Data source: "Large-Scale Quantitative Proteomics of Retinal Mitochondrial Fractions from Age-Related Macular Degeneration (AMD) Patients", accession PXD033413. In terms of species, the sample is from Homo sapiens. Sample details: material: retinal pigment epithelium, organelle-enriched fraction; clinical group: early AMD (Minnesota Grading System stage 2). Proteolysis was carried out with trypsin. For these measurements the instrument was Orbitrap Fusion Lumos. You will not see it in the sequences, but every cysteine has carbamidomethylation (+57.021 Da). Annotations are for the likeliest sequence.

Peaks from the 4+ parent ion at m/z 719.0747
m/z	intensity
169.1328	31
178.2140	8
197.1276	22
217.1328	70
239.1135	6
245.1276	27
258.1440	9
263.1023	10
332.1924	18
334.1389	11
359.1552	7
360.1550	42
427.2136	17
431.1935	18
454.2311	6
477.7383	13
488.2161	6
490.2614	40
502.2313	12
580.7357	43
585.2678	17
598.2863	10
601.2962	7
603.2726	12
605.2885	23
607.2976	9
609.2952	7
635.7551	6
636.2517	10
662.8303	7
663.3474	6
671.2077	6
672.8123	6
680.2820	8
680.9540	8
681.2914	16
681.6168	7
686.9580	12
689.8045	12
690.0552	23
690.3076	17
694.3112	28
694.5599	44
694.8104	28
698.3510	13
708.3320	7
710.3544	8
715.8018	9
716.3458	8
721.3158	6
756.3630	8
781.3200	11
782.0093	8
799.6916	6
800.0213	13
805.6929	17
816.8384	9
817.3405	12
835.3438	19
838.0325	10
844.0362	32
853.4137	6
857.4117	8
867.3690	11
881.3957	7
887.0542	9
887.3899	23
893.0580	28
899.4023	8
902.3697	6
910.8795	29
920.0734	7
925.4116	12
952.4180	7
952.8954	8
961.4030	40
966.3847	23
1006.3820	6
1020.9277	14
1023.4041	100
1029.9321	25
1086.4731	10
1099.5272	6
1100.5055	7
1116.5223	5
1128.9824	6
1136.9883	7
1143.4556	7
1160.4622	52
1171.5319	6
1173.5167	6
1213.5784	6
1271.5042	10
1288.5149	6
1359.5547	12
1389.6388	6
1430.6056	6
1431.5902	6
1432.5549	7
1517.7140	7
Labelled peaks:
  332.19 y(3)+ +GQK
  490.26 y(5)+ +GT
  605.29 y(6)+ +D
  835.34 y(8)+ +DD
  966.38 y(9)+ +M
  1023.40 y(10)+ +G
  1160.46 y(11)+ +H
  580.74 y(11)++
  1288.51 y(12)+ +Q
  1359.55 y(13)+ +A
  680.28 y(13)++
  1430.61 y(14)+ +A
  715.80 y(14)++
  781.32 y(15)++ +M
  816.84 y(16)++ +A
  867.37 y(17)++ +T
  910.88 y(18)++ +S
  961.40 y(19)++ +T
  1029.93 y(20)++ +H
  686.96 y(20)+++
  1086.47 y(21)++ +L
  1136.99 y(22)++ +T
  782.01 y(23)+++ +A
  805.69 y(24)+++ +A
  844.04 y(25)+++ +D
  893.06 y(26)+++ +F
  925.41 y(27)+++ +P
  694.31 y(27)++++
  197.13 b(2)+ +VP
  601.30 b(6)+
  857.41 b(17)++
  258.14 y(2)-NH3+
  1006.38 y(10)-NH3+
  1271.50 y(12)-NH3+
  635.76 y(12)-H2O++
  636.25 y(12)-NH3++
  902.37 y(18)-NH3++
  952.90 y(19)-NH3++
  1020.93 y(20)-H2O++
  169.13 a(2)+
  217.13 internal PF-CO
  239.11 internal HT
  245.13 internal PF
  263.10 internal FD
  334.14 internal FDA
  359.16 internal DAAT
  360.16 internal PFD
  431.19 internal PFDA
  502.23 internal PFDAA
  603.27 internal PFDAAT
  694.56 y(27)++++ isotope
  694.81 y(27)++++ 2nd isotope
  817.34 y(16)++ isotope
Possible sequences:
  VPFDAATLHTSTAMAAQHGMDDDGTGQK, probability 99%
Calculated monoisotopic mass: 2872.2756 Da
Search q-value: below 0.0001
Taxon: Homo sapiens
Measured neutral mass: 2872.270 Da